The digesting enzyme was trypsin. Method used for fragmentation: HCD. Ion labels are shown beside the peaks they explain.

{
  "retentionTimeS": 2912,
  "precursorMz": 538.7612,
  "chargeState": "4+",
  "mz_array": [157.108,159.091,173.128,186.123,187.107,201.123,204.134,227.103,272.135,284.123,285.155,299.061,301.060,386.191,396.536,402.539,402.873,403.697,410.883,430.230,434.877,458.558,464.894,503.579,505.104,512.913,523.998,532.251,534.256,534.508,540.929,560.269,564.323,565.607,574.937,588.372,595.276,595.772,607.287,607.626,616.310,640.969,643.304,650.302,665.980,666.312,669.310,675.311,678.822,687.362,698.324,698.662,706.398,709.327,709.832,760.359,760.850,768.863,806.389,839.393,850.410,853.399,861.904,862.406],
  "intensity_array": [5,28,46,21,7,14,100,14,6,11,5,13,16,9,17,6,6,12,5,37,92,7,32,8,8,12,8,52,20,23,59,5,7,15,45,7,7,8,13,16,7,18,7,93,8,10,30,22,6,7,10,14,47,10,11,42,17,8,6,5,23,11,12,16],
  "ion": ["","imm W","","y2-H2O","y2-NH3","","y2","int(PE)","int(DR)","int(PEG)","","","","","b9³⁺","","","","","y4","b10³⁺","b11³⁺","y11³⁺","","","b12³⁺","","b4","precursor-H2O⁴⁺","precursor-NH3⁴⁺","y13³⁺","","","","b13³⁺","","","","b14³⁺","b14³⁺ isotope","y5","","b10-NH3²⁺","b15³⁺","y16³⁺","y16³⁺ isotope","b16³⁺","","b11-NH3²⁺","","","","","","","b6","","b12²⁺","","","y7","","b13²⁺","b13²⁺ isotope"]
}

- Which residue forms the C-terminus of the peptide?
  Lysine, written K.

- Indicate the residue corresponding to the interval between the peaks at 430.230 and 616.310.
  Between the peaks lies a gap of 186.080, matching tryptophan (W), for which the residue mass is 186.079.

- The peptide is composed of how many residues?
  Peptide length = 17 residues.

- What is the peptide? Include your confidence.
  RPYDLDRRDDAYWPEGK [confident]

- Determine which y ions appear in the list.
  y2, y4, y5, y7, y11, y13 and y16.

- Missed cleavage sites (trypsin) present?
  The enzyme failed to cut after R7 and R8, giving a count of 2.

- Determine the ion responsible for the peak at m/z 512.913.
  m/z 512.913 = b12³⁺; the first 12 residues (RPYDLDRRDDAY), charge 3+.

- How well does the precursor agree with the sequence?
  A theoretical m/z of 538.7606 puts the error at +1.1 ppm.